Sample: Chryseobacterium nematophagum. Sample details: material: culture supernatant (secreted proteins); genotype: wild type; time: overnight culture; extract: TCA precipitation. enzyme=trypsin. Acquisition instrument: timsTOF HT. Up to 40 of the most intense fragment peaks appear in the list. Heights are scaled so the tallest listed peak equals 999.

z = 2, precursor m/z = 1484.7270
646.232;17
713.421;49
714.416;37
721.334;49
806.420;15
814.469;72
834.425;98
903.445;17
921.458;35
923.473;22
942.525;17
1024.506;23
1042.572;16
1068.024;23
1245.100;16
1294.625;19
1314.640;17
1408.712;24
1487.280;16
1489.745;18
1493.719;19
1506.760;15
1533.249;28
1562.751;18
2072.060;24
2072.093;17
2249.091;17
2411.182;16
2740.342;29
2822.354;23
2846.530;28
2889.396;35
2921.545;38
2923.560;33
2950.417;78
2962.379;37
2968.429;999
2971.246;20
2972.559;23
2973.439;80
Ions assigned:
713.42 y6
814.47 y7
942.53 y8
1024.51 y17(2+)
1068.02 y18(2+)
2411.18 y20
2740.34 y23
834.43 b7
921.46 b8
1294.63 b11
2822.35 b24
903.45 b8-H2O
Possible identities:
1. DILTDYLSPEFIQDM[+15.9949]QTQTPEQIVK, probability 90%
Calculated mass: 2967.4423 Da | Error: -1.0 ppm | Cleavages seen: 9 of 24 | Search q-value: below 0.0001 | Organism: Chryseobacterium nematophagum | Measured neutral mass: 2967.439 Da